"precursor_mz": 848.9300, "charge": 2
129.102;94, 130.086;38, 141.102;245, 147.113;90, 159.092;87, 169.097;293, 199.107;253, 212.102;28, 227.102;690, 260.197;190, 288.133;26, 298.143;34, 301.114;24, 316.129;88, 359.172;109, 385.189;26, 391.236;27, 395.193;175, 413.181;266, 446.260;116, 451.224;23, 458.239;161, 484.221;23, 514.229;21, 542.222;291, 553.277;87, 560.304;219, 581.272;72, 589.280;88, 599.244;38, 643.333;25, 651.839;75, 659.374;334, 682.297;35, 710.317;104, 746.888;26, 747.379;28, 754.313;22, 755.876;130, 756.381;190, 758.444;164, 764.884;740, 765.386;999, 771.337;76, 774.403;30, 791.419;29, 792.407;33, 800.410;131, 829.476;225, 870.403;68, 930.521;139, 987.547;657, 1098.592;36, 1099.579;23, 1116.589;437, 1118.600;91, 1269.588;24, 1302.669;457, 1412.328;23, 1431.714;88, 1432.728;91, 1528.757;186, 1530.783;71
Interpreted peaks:
765.386	y(14)²⁺ M+1
764.884	y(14)²⁺
227.102	internal PE
987.547	y(10)
1302.669	y(12)
1116.589	y(11)
659.374	y(6)
169.097	b(2)
542.222	internal PEWE
413.181	internal PEW
199.107	internal PE-CO
141.102	a(2)
829.476	y(8)
560.304	y(5)
260.197	y(2)
756.381	y(14)-H2O²⁺ M+1
1528.757	y(14)
395.193	b(4)
758.444	y(7)
930.521	y(9)
800.410	y(15)²⁺
755.876	y(14)-H2O²⁺
446.260	y(4)
710.317	b(6)
129.102	y(1)-H2O
1432.728	y(13) M+1
147.113	y(1)
1431.714	y(13)
316.129	internal EW
159.092	immonium W
553.277	a(5)
651.839	y(12)²⁺
581.272	b(5)
130.086	y(1)-NH3
599.244	internal PEWEG
288.133	internal EW-CO
301.114	internal NGE
484.221	internal APEW
Candidate sequences: {"PAPEWEGTAVVNGELK": "almost certain"}
Elemental formula: C76H117N19O25
Monoisotopic mass: 1695.8468 Da
Matched intensity: 88%
Backbone bonds with an ion: 14 of 15
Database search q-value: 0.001
Source protein: thioredoxin-dependent peroxiredoxin (NEZAVI_LOCUS15086, A0A9P0HSS7)
Protein positions: 58-73
Observed mass: 1695.845 Da

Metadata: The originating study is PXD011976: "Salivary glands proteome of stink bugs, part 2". Sample species: Nezara viridula. Recorded for this sample: material: salivary glands; sex and stage: mature female; extract: soluble protein extract, trypsin digest. Cleaved with trypsin. Measurements were performed with Q Exactive Plus as the instrument.